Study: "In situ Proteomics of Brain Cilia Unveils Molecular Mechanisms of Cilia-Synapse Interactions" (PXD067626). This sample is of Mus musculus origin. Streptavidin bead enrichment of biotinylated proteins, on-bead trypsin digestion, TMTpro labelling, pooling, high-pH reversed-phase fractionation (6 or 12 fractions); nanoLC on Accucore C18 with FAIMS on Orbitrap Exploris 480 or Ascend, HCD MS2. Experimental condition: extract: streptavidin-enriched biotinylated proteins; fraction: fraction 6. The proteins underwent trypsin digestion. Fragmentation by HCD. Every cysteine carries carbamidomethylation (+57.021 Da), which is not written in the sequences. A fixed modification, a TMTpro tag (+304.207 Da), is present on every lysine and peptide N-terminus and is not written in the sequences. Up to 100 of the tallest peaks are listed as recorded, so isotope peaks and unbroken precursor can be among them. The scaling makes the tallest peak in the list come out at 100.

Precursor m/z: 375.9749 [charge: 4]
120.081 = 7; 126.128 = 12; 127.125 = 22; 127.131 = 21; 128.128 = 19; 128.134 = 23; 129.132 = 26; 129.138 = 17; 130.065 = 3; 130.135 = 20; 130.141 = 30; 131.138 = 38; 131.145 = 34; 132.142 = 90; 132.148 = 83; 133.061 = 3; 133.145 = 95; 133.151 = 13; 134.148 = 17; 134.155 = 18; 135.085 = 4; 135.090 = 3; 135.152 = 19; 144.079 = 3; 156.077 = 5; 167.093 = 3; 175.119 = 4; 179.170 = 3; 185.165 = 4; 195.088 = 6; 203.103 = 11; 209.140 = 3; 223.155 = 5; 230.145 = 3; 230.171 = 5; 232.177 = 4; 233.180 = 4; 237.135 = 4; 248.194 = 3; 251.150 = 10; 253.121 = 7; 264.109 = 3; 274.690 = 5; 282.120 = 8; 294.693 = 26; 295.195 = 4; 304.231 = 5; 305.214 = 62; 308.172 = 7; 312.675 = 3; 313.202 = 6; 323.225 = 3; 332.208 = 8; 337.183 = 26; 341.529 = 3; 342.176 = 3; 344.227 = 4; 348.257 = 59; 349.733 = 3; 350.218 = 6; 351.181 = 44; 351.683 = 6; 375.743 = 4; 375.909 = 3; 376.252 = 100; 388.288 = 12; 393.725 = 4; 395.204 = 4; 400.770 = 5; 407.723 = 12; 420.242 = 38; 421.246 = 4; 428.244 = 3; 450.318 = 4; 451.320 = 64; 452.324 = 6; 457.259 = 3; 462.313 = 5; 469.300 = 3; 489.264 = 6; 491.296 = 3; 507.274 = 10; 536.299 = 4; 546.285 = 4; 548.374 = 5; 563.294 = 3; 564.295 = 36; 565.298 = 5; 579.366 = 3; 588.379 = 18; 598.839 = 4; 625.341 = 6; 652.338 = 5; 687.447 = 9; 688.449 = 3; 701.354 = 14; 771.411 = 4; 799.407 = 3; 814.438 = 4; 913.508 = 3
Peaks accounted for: 451.320 [y1] | 588.379 [y2] | 294.693 [y2^2] | 687.447 [y3] | 344.227 [y3^2] | 400.770 [y4^2] | 469.300 [y5^2] | 313.202 [y5^3] | 332.208 [y6^3] | 420.242 [b1] | 507.274 [b2] | 564.295 [b3] | 701.354 [b4] | 351.181 [b4^2] | 814.438 [b5] | 407.723 [b5^2] | 913.508 [b6] | 457.259 [b6^2] | 489.264 [b2-18] | 546.285 [b3-18] | 342.176 [b4-18^2] | 536.299 [a3] | 167.093 [internal GH-28] | 195.088 [internal GH] | 209.140 [internal VH-28] | 223.155 [internal HL-28] | 237.135 [internal VH] | 251.150 [internal HL] | 264.109 [internal SGH-18] | 282.120 [internal SGH] | 308.172 [internal GHL] | 350.218 [internal HLV] | 395.204 [internal SGHL] | 305.214 [whole tag] | 126.128 [tag reporter] | 127.125 [tag reporter] | 127.131 [tag reporter] | 128.128 [tag reporter] | 128.134 [tag reporter] | 129.132 [tag reporter] | 129.138 [tag reporter] | 130.135 [tag reporter] | 130.141 [tag reporter] | 131.138 [tag reporter] | 131.145 [tag reporter] | 132.142 [tag reporter] | 132.148 [tag reporter] | 133.145 [tag reporter] | 133.151 [tag reporter] | 134.148 [tag reporter] | 134.155 [tag reporter] | 135.152 [tag reporter] | 295.195 [y2^2 iso1] | 351.683 [b4^2 iso1] | 421.246 [b1 iso1] | 452.324 [y1 iso1] | 565.298 [b3 iso1] | 688.449 [y3 iso1]
Candidate sequences:
  DSGHLVHK: near certain
PTMs: only the fixed ones | Formula: C54[13C]14H111N15[15N]4O18 | Theoretical neutral mass: 1499.8706 Da | Protein's organism: Mus musculus | Measured neutral mass: 1499.870 Da